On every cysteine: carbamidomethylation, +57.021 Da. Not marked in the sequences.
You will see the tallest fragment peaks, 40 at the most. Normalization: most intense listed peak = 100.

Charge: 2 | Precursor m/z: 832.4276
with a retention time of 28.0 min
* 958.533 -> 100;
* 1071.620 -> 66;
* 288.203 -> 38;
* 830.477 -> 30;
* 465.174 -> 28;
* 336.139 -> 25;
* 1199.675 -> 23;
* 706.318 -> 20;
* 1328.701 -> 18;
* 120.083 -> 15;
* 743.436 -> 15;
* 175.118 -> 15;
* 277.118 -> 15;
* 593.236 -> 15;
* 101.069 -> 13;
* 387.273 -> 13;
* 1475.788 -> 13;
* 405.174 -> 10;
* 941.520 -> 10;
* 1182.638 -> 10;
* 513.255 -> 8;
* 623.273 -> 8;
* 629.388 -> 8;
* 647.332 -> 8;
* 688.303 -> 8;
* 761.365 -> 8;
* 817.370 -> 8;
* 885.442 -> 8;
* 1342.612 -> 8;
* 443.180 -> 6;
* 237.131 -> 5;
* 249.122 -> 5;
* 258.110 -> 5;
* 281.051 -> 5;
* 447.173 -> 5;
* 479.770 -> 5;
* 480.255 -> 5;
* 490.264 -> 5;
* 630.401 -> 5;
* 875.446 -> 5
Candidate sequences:
1. GMFEQIQSNELVIR 99%
Modified residues: none | Calculated monoisotopic mass: 1662.8399 Da | Share of listed intensity explained: 85% | Backbone bonds with an ion: 11 of 13 | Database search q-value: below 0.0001 | Precursor neutral mass: 1662.841 Da | Residues the ladder does not order: G1-M2, E10-L11
Assigned peaks: 175.118 = y1 | 288.203 = y2 | 387.273 = y3 | 629.388 = y5 | 743.436 = y6 | 830.477 = y7 | 958.533 = y8 | 479.770 = y8++ | 1071.620 = y9 | 1199.675 = y10 | 1328.701 = y11 | 1475.788 = y12 | 336.139 = b3 | 465.174 = b4 | 593.236 = b5 | 706.318 = b6 | 941.520 = y8-NH3 | 1182.638 = y10-NH3 | 447.173 = b4-H2O | 688.303 = b6-H2O | 817.370 = b7-NH3 | 249.122 = internal-FE-CO | 258.110 = internal-EQ | 277.118 = internal-FE | 405.174 = internal-FEQ | 120.083 = immonium F

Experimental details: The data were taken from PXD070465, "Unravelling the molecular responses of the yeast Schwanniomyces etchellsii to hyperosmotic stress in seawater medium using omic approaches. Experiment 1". Conditions of this sample: organism: Schwanniomyces etchellsii; strain: CECT 11406; material: yeast cells. The sample was digested using trypsin. Run on TripleTOF 6600+.